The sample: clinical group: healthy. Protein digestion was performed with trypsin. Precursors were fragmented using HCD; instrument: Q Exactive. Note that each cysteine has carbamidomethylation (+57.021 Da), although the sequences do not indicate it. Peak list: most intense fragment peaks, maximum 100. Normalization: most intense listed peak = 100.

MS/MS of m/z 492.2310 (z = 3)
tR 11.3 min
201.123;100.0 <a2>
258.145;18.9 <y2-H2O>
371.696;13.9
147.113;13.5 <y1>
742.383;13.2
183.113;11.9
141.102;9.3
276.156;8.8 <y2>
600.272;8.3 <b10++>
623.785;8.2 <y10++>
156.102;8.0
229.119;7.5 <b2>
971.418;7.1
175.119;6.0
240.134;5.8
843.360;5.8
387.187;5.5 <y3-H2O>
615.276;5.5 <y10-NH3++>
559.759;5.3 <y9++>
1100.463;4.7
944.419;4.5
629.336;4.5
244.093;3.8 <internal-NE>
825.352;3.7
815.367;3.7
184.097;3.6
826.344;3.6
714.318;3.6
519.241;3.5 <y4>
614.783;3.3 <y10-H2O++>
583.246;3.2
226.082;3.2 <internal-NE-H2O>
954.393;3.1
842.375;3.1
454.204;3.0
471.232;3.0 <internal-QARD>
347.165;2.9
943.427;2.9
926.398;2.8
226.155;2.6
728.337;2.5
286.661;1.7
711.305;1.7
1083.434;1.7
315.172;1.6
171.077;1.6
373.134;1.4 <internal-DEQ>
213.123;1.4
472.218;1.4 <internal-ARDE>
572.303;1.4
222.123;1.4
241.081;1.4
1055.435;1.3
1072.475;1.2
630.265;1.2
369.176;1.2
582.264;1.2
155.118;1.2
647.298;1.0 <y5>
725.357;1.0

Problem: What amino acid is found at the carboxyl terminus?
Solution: Lysine, symbol K.

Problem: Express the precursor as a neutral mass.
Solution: Neutral mass = 3 × (m/z − 1.00728) = 1473.671 Da.

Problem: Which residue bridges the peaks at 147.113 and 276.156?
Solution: Gap 129.043: glutamate (E), residue mass 129.043.

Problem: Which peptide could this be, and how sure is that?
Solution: DLQARDEQNEEK [near certain, 99%]

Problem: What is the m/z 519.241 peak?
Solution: m/z 519.241 is labelled y4, which refers to the last 4 residues (NEEK), charge 1+.

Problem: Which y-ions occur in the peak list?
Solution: y1, y2, y4, y5, y9 and y10.

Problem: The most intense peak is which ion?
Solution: mz=201.123; ion=a2; description=the first 2 residues (DL), charge 1+, minus CO